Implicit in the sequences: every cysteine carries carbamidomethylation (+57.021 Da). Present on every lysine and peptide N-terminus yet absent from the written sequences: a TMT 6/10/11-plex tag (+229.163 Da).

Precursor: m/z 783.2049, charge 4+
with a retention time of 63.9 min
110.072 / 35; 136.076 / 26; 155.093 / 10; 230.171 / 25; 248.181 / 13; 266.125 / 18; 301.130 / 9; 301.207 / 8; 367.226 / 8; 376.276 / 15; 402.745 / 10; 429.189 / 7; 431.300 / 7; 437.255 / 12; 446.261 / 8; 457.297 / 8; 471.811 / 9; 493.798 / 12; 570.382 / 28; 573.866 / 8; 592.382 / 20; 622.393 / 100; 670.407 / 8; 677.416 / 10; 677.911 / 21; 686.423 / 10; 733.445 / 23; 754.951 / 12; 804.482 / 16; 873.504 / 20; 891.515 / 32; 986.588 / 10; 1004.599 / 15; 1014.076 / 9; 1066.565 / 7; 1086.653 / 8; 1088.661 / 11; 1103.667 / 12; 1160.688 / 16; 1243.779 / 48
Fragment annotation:
y1 +K: 376.276
y4(2+) +AGK: 431.300
y7(2+) +GVE: 573.866
y8 +P: 1243.779
y8(2+): 622.393
y9(2+) +Q: 686.423
y10(2+) +H: 754.951
y15(2+): 1014.076
b1 +A: 301.207
b3 +VG: 457.297
b4 +L: 570.382
b5 +Y: 733.445
b6 +A: 804.482
b7 +S: 891.515
b8 +L: 1004.599
b9 +V: 1103.667
b10 +G: 1160.688
y9-18(2+): 677.416
y9-17(2+): 677.911
b7-18: 873.504
b8-18: 986.588
int HQ: 266.125
int YH: 301.130
int YHQ: 429.189
imm. H: 110.072
imm. Y: 136.076
whole tag: 230.171
Proposed peptides:
  AVGLYASLVGINAYHQPGVEAGKK, probability 99%
Share of listed intensity explained: 80%; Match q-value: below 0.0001; Protein: Glucose-6-phosphate isomerase (pgi, Q31LL0); Order taken from the database: V2-G3, I11-Y14, G18-E20, A21-K23

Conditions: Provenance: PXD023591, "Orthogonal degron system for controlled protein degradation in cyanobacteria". Sampled organism(s): Synechococcus elongatus PCC 7942 = FACHB-805. Sample conditions: strain: PCC 7942; method: TMT labelling, nanoLC-MS/MS Q Exactive HF-X, HCD DDA; mixed conditions: uninduced, 2 h induced, 4 h induced degron system (3 replicates each). Digestion enzyme: trypsin.